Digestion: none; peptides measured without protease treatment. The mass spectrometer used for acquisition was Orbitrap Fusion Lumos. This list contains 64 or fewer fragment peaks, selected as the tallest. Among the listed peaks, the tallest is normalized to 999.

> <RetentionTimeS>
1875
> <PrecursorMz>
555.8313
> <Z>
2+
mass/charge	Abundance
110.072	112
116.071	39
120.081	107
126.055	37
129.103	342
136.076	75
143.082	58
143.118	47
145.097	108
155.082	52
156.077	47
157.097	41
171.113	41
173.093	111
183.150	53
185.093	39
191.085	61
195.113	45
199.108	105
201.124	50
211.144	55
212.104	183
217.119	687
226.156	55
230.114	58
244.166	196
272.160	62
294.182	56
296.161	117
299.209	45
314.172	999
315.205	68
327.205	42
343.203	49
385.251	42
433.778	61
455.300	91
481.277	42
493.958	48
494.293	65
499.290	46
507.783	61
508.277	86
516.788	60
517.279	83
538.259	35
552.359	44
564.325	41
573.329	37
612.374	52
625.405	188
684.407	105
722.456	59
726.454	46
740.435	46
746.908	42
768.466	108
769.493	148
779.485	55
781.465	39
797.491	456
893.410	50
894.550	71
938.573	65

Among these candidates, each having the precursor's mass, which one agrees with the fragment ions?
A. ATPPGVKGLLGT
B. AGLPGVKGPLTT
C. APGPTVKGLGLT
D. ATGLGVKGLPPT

ATGLGVKGLPPT (D). Matched ions (b and y): 2 for A, 0 for B, 0 for C and 12 for D.

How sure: confident, 99%
What each peak is:
int(GV-CO)	129.103
int(GL-CO)	143.118
a2	145.097
b2-H2O	155.082
int(GV)	157.097
int(GL)	171.113
b2	173.093
int(LP-CO)	183.150
int(PP)	195.113
y2-H2O	199.108
int(LP)	211.144
b3-H2O	212.104
y2	217.119
b3	230.114
int(TGL)	272.160
y3-H2O	296.161
int(KGL)	299.209
y3	314.172
a4	315.205
int(GLGV)	327.205
b4	343.203
b6-H2O	481.277
b6	499.290
y6	612.374
b8	684.407
y8	768.466
a9	769.493
b9-H2O	779.485
b9	797.491
b10	894.550
y10	938.573